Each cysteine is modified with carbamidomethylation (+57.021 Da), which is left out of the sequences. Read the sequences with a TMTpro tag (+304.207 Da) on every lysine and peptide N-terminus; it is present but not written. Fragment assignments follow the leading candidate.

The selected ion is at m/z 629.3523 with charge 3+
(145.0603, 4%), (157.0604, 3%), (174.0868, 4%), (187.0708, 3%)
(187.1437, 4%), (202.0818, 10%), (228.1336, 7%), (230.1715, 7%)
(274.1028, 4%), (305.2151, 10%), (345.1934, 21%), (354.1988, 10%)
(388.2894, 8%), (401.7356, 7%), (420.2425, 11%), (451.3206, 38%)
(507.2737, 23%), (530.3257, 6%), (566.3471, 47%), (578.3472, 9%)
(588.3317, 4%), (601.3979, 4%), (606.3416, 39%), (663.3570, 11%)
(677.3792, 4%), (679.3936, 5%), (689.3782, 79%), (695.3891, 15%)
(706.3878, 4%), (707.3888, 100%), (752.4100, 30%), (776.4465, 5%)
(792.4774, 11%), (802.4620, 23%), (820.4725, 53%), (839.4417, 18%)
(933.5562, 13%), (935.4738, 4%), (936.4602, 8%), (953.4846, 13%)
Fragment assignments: 451.32: y(1)+ +K, 566.35: y(2)+ +D, 695.39: y(3)+ +E, 752.41: y(4)+ +G, 839.44: y(5)+ +S, 953.48: y(6)+ +N, 420.24: b(1)+ +D, 507.27: b(2)+ +S, 606.34: b(3)+ +V, 707.39: b(4)+ +T, 820.47: b(5)+ +I, 933.56: b(6)+ +L, 677.38: y(3)-H2O+, 935.47: y(6)-H2O+, 936.46: y(6)-NH3+, 588.33: b(3)-H2O+, 689.38: b(4)-H2O+, 802.46: b(5)-H2O+, 578.35: a(3)+, 679.39: a(4)+, 792.48: a(5)+, 145.06: internal SG, 174.09: internal NS-CO, 187.07: internal GE, 202.08: internal NS, 228.13: internal LN, 274.10: internal SGE, 305.22: tag ion
Proposed peptide: DSVTILNSGEDK (firm)
Mods: only the fixed ones
Monoisotopic mass: 1885.0290 Da
Matched intensity: 87%
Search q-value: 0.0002
Source protein: Inositol polyphosphate 5-phosphatase OCRL (OCRL, Q01968)
Organism: Homo sapiens
Neutral mass: 1885.035 Da

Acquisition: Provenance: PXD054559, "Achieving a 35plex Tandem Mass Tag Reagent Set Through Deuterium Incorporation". The biological material was derived from Homo sapiens. Sample details: material: cells. For digestion, trypsin was used. The fragments were produced by HCD.